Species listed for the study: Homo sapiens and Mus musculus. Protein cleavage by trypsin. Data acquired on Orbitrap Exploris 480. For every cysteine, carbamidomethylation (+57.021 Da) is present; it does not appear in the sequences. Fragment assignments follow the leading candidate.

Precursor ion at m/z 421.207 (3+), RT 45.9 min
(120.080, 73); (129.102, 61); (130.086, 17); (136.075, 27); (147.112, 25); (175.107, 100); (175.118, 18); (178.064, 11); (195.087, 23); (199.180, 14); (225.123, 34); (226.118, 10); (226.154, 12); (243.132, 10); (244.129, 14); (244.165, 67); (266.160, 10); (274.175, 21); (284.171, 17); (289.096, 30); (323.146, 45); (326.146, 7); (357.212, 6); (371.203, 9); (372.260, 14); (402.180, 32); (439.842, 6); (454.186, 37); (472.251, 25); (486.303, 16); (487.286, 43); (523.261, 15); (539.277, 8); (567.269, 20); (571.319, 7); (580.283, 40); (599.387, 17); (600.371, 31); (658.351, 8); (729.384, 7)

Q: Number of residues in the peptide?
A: Residue count: 11.

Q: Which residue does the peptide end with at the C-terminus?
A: K, lysine.

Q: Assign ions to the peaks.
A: 147.112 is y1 +K | 284.171 is y2 +H | 371.203 is y3 +S | 472.251 is y4 +T | 571.319 is y5 +V | 658.351 is y6 +S | 729.384 is y7 +A | 289.096 is b2 +CQ | 402.180 is b3 +L | 129.102 is y1-H2O | 130.086 is y1-NH3 | 266.160 is y2-H2O

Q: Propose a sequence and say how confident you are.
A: CQLMASVTSHK [99%]

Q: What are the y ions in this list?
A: y1, y2, y3, y4, y5, y6 and y7.

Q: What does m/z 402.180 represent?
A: The ion at m/z 402.180 is b3, corresponding to the first 3 residues (CQL), charge 1+.

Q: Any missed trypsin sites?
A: The peptide contains none.

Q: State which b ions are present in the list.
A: b2 and b3.